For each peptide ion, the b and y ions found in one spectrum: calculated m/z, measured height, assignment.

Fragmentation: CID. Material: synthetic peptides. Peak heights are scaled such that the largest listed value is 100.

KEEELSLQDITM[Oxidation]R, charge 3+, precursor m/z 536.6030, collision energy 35
'175.119' '3' = y1, '212.105' '1' = y3^2, '258.145' '3' = b2, '268.647' '4' = y4^2, '322.154' '12' = y2
'326.160' '7' = y5^2, '358.677' '4' = b6^2, '387.187' '3' = b3, '390.189' '40' = y6^2, '415.219' '12' = b7^2
'423.202' '89' = y3, '446.731' '16' = y7^2, '479.248' '50' = b8^2, '490.247' '19' = y8^2, '516.230' '11' = b4
'546.790' '2' = y9^2, '593.304' '52' = b10^2, '611.311' '3' = y10^2, '629.314' '39' = b5, '643.827' '9' = b11^2
'651.313' '100' = y5, '675.832' '2' = y11^2, '716.346' '42' = b6, '717.345' '21' = b12^2, '740.353' '2' = y12^2
'779.372' '37' = y6, '829.430' '35' = b7, '957.489' '7' = b8, '1072.516' '11' = b9

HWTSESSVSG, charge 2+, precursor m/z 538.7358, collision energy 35
'163.071' '8' = y2, '262.140' '1' = y3, '349.172' '1' = y4, '436.204' '16' = y5, '457.704' '26' = b8^2
'501.220' '100' = b9^2, '512.225' '2' = b4, '641.268' '3' = b5, '728.300' '2' = b6, '815.332' '5' = b7
'914.400' '38' = b8

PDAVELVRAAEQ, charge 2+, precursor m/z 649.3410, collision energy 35
'213.087' '11' = b2, '276.119' '15' = y2, '284.124' '32' = b3, '337.185' '11' = y6^2, '347.156' '5' = y3
'383.193' '30' = b4, '418.193' '14' = y4, '440.748' '3' = b8^2, '458.248' '3' = y8^2, '476.267' '8' = b9^2
'507.783' '4' = y9^2, '512.235' '40' = b5, '574.294' '95' = y5, '576.306' '56' = b11^2, '600.815' '4' = y11^2
'625.319' '45' = b6, '673.363' '56' = y6, '724.388' '34' = b7, '786.447' '45' = y7, '880.489' '40' = b8
'915.489' '100' = y8, '951.526' '26' = b9, '1014.558' '22' = y9, '1022.563' '97' = b10, '1085.595' '19' = y10
'1151.605' '74' = b11, '1200.622' '5' = y11

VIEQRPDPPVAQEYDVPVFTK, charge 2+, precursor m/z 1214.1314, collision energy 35
'395.229' '1' = y3, '591.350' '9' = y5, '626.362' '3' = b5, '690.419' '9' = y6, '838.442' '100' = b7
'918.960' '1' = b16^2, '968.509' '3' = y8, '1043.534' '1' = y18^2, '1097.551' '1' = y9, '1131.616' '3' = b10
'1296.647' '2' = y11, '1459.754' '2' = b13, '1589.821' '76' = y14, '1737.844' '13' = b15, '1836.913' '12' = b16